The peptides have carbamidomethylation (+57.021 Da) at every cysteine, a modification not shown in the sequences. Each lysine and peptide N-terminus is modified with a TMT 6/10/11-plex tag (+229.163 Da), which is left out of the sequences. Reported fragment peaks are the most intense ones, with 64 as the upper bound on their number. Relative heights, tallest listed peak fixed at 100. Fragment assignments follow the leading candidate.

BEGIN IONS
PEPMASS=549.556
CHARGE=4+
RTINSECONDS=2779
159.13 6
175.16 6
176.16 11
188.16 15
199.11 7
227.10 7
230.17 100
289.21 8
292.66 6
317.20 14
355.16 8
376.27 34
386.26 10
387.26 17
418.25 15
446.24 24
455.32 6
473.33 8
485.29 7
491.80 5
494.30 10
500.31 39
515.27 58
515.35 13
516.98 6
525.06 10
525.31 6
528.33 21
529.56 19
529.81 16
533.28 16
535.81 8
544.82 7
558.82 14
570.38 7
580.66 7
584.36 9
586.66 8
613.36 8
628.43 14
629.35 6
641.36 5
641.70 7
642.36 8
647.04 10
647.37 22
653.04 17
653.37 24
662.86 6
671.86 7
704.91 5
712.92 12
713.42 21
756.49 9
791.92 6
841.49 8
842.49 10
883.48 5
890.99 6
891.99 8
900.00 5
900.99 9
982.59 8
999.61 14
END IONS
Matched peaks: 230.17 = tag ion; 289.21 = a1; 317.20 = b1; 355.16 = internal-PEQ; 376.27 = y1; 387.26 = y4²⁺; 418.25 = a2; 446.24 = b2; 485.29 = b5-H3PO4²⁺; 491.80 = y6-NH3²⁺; 500.31 = y6²⁺; 515.27 = b3-H3PO4; 515.35 = y2-NH3; 525.06 = parent-H3PO4⁴⁺; 525.31 = parent-H3PO4⁴⁺ isotope; 528.33 = y9³⁺; 584.36 = internal-PKE; 628.43 = y3-NH3; 662.86 = b8-H3PO4²⁺; 756.49 = y4-NH3; 982.59 = y6-NH3; 999.61 = y6
Likeliest peptide: SES[Phospho]PKEPEQLRK (high)
Modifications: phosphorylation on S3
Formula: C84[13C]12H163N21[15N]3O31P
Calculated monoisotopic mass: 2194.1967 Da
Bonds covered: 6 of 11
Precursor neutral mass: 2194.195 Da
Order not shown by the fragments: P4-E6, P7-E8, Q9-R11

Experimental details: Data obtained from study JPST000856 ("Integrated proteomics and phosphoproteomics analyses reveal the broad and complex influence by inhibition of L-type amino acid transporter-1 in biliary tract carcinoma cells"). Source species: Homo sapiens. The sample: strain: KKU-100; material: biliary tract cancer cells; extract: IMAC phosphopeptide enrichment. Protease used: trypsin. Recorded on Q Exactive.